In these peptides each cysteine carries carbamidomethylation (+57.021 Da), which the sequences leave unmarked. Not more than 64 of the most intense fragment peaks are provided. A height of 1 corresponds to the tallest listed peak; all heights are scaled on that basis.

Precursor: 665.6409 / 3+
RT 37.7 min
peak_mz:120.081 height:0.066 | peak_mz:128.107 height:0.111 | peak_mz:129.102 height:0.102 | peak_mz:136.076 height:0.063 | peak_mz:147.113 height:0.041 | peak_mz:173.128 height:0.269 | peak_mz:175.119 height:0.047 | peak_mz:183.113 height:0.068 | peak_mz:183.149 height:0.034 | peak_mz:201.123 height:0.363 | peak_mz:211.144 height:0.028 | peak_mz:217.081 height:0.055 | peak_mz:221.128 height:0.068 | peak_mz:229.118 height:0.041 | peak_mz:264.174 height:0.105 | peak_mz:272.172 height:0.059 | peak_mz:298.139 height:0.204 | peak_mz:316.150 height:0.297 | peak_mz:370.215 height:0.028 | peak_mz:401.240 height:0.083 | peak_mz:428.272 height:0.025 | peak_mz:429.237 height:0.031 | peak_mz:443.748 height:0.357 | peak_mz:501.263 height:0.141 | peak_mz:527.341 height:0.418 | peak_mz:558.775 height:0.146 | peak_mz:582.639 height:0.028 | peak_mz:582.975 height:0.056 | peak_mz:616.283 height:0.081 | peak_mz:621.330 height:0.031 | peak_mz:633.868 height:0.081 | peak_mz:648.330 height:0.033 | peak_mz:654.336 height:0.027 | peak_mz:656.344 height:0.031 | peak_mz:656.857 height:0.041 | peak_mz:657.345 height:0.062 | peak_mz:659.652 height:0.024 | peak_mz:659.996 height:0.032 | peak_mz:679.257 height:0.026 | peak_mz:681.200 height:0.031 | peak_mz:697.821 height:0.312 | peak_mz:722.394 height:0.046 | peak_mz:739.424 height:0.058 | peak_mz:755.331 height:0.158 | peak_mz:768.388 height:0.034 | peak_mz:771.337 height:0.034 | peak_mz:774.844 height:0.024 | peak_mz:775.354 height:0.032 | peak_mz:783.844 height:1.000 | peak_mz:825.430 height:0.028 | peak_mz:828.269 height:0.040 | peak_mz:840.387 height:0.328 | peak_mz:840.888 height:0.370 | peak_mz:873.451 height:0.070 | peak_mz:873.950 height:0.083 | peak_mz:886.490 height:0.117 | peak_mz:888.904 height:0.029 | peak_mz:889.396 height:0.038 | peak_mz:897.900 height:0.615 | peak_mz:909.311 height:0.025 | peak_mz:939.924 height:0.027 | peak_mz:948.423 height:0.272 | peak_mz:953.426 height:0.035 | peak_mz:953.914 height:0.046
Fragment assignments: {"175.119": "y1", "272.172": "y2", "428.272": "y3", "527.341": "y4", "264.174": "y4²⁺", "739.424": "y6", "370.215": "y6²⁺", "886.490": "y7", "443.748": "y7²⁺", "501.263": "y8²⁺", "558.775": "y9²⁺", "616.283": "y10²⁺", "697.821": "y11²⁺", "755.331": "y12²⁺", "783.844": "y13²⁺", "840.387": "y14²⁺", "897.900": "y15²⁺", "948.423": "y16²⁺", "201.123": "b2", "316.150": "b3", "429.237": "b4", "722.394": "y6-NH3", "774.844": "y13-H2O²⁺", "183.113": "b2-H2O", "298.139": "b3-H2O", "173.128": "a2", "401.240": "a4", "217.081": "TD internal", "229.118": "DI internal", "120.081": "immonium F", "136.076": "immonium Y", "840.888": "y14²⁺ 13C"}
Proposed peptides: {"VTDIGDYDDDFPDVRPR": "99%"}
Modifications: none; Precursor error: -0.4 ppm; Explained intensity: 82%; Bond coverage: 15 of 16; Precursor neutral mass: 1993.901 Da; Residues the ladder does not order: P12-D13

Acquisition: Conditions of this sample: run type: standard. Ion dissociation was performed by HCD. These are synthetic peptides, not a digest.